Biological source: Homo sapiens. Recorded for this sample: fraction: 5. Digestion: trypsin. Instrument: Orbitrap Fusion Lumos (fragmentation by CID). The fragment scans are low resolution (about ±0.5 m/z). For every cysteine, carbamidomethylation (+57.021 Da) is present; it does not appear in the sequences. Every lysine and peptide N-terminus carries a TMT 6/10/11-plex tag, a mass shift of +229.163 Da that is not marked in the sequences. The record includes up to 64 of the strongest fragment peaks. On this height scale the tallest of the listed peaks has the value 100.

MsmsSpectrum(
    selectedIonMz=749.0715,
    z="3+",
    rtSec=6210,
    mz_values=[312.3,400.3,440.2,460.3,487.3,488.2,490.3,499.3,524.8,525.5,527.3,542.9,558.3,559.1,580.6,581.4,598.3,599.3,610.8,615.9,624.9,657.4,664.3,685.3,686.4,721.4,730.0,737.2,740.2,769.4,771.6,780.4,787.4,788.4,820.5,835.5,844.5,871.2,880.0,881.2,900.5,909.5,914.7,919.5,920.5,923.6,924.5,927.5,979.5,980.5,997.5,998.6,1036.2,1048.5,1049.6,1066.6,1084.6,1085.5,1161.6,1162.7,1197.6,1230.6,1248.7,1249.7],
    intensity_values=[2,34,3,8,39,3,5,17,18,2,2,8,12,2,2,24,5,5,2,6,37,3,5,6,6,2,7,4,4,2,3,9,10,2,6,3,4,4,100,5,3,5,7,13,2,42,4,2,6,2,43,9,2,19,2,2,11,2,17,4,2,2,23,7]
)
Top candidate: QALDYVELSPLTQASPQR, 0.99
Modifications: only the fixed ones
Formula: C96[13C]4H162N25[15N]O32
Theoretical neutral mass: 2244.1953 Da
Mass error: -1.2 ppm
Explained intensity: 86%
Bond coverage: 12 of 17
Precursor neutral mass: 2244.193 Da
Peak labels: 400.3 is y3+, 460.3 is b6++, 487.3 is y4+, 488.2 is y4+ isotope, 490.3 is y9-H2O++, 499.3 is y9++, 524.8 is b7++, 542.9 is y10++, 558.3 is y5+, 559.1 is y5+ isotope, 581.4 is b8++, 615.9 is b9-H2O++, 624.9 is b9++, 657.4 is b4+, 730.0 is b11++, 780.4 is b12++, 787.4 is y7+, 788.4 is y7+ isotope, 820.5 is b5+, 835.5 is b13-H2O++, 880.0 is b14++, 900.5 is y8+, 919.5 is b6+, 920.5 is b6+ isotope, 923.6 is b15++, 979.5 is y9-H2O+, 980.5 is y9-H2O+ isotope, 997.5 is y9+, 998.6 is y9+ isotope, 1048.5 is b7+, 1049.6 is b7+ isotope, 1084.6 is y10+, 1085.5 is y10+ isotope, 1161.6 is b8+, 1162.7 is b8+ isotope, 1197.6 is y11+, 1230.6 is b9-H2O+, 1248.7 is b9+, 1249.7 is b9+ isotope